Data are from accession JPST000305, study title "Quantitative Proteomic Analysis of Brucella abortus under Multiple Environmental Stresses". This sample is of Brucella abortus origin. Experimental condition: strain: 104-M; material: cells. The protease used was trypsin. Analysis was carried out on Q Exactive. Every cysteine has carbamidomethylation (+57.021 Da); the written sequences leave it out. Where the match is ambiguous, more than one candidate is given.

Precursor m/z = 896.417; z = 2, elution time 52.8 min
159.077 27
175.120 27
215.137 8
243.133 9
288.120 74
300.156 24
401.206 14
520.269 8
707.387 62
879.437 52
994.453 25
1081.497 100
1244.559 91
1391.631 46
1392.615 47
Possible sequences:
1. TGELFYSDGDGAYLQR (prob. 0.99)
PTMs: none; Monoisotopic mass: 1790.8111 Da; Backbone bonds with an ion: 8 of 15; Protein match: Histidinol-phosphatase (BruAb2_0045, Q57A38); Protein positions: 120-135; Precursor neutral mass: 1790.819 Da; Peptide ends: one end was not made by the enzyme; Order not shown by the fragments: T1-G2, S7-D8, G9-D10, G11-Q15
Identified fragments: b2 at 159.077 | y1 at 175.120 | EL internal at 243.133 | b3 at 288.120 | GEL internal at 300.156 | b4 at 401.206 | y6 at 707.387 | y8 at 879.437 | y10 at 1081.497 | y11 at 1244.559 | y12 at 1391.631